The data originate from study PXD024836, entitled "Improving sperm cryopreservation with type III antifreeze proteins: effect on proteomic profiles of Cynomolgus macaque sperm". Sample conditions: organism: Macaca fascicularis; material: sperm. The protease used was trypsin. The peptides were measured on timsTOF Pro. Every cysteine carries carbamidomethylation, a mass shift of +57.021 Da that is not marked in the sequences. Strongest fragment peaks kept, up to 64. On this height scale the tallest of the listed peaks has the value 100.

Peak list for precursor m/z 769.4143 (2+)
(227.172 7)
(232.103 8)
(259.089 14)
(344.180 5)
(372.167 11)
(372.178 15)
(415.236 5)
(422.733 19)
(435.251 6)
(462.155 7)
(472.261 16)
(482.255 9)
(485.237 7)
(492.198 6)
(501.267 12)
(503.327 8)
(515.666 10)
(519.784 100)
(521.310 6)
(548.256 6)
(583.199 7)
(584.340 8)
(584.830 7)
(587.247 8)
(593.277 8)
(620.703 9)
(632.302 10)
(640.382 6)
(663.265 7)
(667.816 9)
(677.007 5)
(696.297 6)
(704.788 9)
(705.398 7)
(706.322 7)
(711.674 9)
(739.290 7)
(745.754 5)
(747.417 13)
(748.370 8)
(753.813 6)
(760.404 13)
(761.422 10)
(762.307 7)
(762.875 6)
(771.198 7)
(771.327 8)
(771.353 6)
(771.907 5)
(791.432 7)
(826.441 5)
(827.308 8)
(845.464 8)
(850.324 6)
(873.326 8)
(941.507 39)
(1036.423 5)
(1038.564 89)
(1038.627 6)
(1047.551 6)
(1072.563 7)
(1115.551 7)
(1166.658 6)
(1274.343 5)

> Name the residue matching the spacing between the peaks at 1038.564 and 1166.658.
The residue matching the gap of 128.094 is lysine (K), residue mass 128.095.

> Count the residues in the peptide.
Its length is 14 residues.

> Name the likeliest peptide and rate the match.
EEIKPPPPPSPPPR (secure)

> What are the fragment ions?
m/z 747.417: y7
m/z 422.733: y8++
m/z 941.507: y9
m/z 1038.564: y10
m/z 519.784: y10++
m/z 1166.658: y11
m/z 640.382: y12++
m/z 259.089: b2
m/z 372.178: b3
m/z 791.432: b7
m/z 1072.563: b10
m/z 826.441: y8-H2O
m/z 482.255: b4-H2O
m/z 344.180: a3
m/z 760.404: prec-H2O++

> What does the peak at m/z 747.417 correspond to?
That's y7 at m/z 747.417, in other words the last 7 residues (PPSPPPR), charge 1+.

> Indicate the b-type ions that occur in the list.
b2, b3, b7 and b10.

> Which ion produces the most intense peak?
It is y10++ at m/z 519.784: the last 10 residues (PPPPPSPPPR), charge 2+.

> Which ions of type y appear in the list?
y7, y8, y9, y10, y11 and y12.